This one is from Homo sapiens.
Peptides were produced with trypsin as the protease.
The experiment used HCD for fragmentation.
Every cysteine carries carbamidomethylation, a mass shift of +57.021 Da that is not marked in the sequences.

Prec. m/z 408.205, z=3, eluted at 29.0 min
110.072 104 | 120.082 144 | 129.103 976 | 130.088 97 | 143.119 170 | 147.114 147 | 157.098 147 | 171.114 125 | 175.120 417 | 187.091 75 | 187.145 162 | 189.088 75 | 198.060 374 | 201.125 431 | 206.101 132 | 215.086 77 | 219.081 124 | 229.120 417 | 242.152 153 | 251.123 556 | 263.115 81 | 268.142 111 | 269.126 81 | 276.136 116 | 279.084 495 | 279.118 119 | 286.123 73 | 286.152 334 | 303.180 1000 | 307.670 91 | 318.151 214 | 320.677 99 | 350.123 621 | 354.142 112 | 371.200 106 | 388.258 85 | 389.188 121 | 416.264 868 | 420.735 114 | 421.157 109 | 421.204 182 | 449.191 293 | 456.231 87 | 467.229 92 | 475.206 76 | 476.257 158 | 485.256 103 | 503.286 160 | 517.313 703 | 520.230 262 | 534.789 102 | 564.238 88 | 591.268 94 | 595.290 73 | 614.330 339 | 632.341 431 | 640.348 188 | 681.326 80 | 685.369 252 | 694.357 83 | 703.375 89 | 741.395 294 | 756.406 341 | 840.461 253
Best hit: M[Oxidation]MAVAADTLQR [70%]; or MM[Oxidation]AVAADTLQR [25%]
The fragments leave the site open.
Measured neutral mass: 1221.593 Da
Ions assigned for the first candidate:
AV-CO internal 143.119
AV internal 171.114
y1 175.120
b2-CH4SO 215.086
LQ internal 242.152
b2 279.084
b3-CH4SO 286.123
y2-NH3 286.152
y2 303.180
y5-H2O^2+ 307.670
b3 350.123
y3 416.264
b4 449.191
b5-CH4SO 456.231
y4 517.313
b5 520.230
b6 591.268
y5-H2O 614.330
y5 632.341
y6-H2O 685.369
y6 703.375
y7-H2O 756.406